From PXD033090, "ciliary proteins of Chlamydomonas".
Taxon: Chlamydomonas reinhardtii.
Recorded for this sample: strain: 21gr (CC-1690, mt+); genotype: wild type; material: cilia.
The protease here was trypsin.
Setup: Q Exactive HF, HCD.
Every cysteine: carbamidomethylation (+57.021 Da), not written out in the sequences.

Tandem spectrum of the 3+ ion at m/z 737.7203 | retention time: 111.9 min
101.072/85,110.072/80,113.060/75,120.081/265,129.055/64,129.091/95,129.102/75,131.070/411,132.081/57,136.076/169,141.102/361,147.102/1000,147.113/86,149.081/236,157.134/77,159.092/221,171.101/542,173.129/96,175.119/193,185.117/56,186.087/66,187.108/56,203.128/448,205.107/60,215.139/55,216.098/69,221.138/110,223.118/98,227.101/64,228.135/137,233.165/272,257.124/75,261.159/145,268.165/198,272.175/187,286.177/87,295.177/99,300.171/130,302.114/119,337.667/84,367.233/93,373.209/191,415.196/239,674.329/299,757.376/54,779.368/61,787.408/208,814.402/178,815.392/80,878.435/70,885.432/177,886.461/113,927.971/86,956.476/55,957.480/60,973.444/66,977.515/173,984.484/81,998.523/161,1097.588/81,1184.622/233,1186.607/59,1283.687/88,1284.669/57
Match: IWDVASGAQVSVLAGHNMTVR
Conf.: confident
Bonds covered: 10 of 20
From protein: NACHT domain-containing protein (CHLRE_17g723450v5, A0A2K3CQG1)
Location: 1162-1182
Neutral mass: 2210.139 Da
Peak annotations: 101.072: Q immonium, 110.072: H immonium, 159.092: W immonium, 175.119: y1, 216.098: internal ASG, 257.124: internal GAQ, 268.165: internal VSV-H2O, 272.175: a2, 286.177: internal VSV, 300.171: b2, 415.196: b3, 757.376: y6, 787.408: b16-H2O++, 814.402: y7, 885.432: y8, 956.476: y19++, 998.523: y9, 1097.588: y10, 1184.622: y11, 1283.687: y12